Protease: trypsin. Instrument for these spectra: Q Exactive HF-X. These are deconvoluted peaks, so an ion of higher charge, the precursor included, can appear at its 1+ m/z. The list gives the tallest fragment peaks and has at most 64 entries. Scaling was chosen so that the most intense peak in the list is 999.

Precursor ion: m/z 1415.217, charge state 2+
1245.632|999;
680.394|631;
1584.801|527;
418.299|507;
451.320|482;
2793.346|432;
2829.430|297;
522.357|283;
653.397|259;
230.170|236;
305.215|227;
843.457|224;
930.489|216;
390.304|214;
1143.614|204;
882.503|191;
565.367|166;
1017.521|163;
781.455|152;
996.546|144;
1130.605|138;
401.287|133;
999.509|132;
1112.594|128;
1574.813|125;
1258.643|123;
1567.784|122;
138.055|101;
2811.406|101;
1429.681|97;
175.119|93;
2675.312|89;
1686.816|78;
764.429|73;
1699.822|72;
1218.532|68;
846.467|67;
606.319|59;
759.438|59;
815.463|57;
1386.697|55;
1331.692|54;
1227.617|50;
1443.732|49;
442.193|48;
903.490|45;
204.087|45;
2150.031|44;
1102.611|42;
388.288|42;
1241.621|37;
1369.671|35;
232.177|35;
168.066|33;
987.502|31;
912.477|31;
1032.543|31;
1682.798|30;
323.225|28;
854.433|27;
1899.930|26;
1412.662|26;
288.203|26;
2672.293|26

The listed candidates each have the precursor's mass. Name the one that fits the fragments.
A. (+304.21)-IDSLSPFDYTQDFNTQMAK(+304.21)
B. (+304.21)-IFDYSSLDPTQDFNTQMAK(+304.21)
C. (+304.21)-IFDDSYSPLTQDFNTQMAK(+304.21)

Final answer: B, (+304.21)-IFDYSSLDPTQDFNTQMAK(+304.21). How many b and y ions match? 12 for A, 23 for B and 15 for C.

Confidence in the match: 99%
Peaks accounted for: 451.320 is y1; 522.357 is y2; 653.397 is y3; 781.455 is y4; 882.503 is y5; 996.546 is y6; 1143.614 is y7; 1258.643 is y8; 1386.697 is y9; 1584.801 is y11; 1699.822 is y12; 1899.930 is y14; 2150.031 is y16; 418.299 is b1; 565.367 is b2; 680.394 is b3; 843.457 is b4; 930.489 is b5; 1017.521 is b6; 1130.605 is b7; 1245.632 is b8; 1443.732 is b10; 1686.816 is b12; 764.429 is y4-NH3; 1241.621 is y8-NH3; 1369.671 is y9-NH3; 1567.784 is y11-NH3; 1682.798 is y12-NH3; 912.477 is b5-H2O; 999.509 is b6-H2O; 1112.594 is b7-H2O; 1227.617 is b8-H2O; 390.304 is a1; 815.463 is a4; 1102.611 is a7; 2829.430 is p; 442.193 is internal-DPTQ; 305.215 is cleaved tag